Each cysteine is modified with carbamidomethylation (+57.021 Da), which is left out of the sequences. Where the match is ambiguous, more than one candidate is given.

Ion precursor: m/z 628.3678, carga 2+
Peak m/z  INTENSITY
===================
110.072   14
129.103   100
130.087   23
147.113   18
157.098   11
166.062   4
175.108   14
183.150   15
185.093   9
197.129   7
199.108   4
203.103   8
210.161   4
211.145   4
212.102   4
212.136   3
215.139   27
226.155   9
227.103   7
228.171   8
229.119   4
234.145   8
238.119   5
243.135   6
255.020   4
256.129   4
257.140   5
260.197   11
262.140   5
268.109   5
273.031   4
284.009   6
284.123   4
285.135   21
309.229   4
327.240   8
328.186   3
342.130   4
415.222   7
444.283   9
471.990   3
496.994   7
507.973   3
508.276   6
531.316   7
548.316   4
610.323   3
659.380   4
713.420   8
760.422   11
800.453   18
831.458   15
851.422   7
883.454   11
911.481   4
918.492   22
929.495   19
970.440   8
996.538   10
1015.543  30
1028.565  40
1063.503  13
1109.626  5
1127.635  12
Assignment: KVVESGGPEILK
Match probability: 99%
Theoretical neutral mass: 1254.7184 Da; Error: +2.1 ppm; Cleavages seen: 8 of 11; Protein's organism: Homo sapiens; Residues the ladder does not order: G6-E9
Peak labels: 129.103 = y1-H2O; 130.087 = y1-NH3; 147.113 = y1; 210.161 = b2-H2O; 211.145 = b2-NH3; 212.102 = internal GGP; 228.171 = b2; 260.197 = y2; 284.123 = internal GPE; 309.229 = b3-H2O; 327.240 = b3; 328.186 = internal VVE; 415.222 = internal VVES; 713.420 = y7; 800.453 = y8; 883.454 = b9; 911.481 = y9-H2O; 929.495 = y9; 996.538 = b10; 1028.565 = y10; 1109.626 = b11; 1127.635 = y11
Probably mixed in: EIPSATQSPISK, charge 2, m/z 629.34; its peaks: 234.145 = y2; 243.135 = b2; 444.283 = y4; 531.316 = y5; 760.422 = y7; 831.458 = y8; 918.492 = y9; 1015.543 = y10

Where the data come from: This one is from Homo sapiens. Experimental condition: strain: HEK293T; material: cells; method: Q Exactive, data-dependent MS/MS. The proteins were cleaved with trypsin. Precursors were fragmented using HCD.